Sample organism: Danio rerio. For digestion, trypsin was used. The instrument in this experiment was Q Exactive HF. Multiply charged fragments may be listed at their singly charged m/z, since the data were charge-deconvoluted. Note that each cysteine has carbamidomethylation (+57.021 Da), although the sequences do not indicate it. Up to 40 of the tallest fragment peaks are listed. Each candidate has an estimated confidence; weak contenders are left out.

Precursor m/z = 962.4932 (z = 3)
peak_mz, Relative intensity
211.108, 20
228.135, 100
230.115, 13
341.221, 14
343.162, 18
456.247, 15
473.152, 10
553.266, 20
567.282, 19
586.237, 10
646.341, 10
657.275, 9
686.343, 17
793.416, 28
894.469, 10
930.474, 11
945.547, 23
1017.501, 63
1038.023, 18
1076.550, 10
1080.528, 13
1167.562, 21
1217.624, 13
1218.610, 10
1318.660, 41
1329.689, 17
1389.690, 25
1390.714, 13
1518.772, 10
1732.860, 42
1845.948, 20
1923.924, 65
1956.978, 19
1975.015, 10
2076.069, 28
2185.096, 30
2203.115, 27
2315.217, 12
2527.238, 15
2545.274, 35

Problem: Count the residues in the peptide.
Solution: The peptide has 25 residues.

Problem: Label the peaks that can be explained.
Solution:
646.341: y5
793.416: y6 +F
930.474: y7 +H
1017.501: y8 +S
1217.624: y10 +TV
1318.660: y11 +T
1389.690: y12 +A
1732.860: y15 +NTQ
1845.948: y16 +L
1038.023: y18(2+) +TQ
2203.115: y19 +Q
2545.274: y22 +DNL
1329.689: y23(2+) +I
228.135: b2 +VQ
341.221: b3 +I
456.247: b4 +D
686.343: y12-H2O(2+)
1956.978: y17-NH3
2185.096: y19-H2O
2527.238: y22-H2O
211.108: b2-NH3
553.266: b5-NH3
894.469: b8-H2O
2076.069: b19-NH3
230.115: internal-QT
343.162: internal-IDN

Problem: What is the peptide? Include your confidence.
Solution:
1. VQIDNLQTQLNTQATTVSHFEELQK	99%

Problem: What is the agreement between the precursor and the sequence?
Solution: By calculation the m/z is 962.4928, which means an error of +0.4 ppm.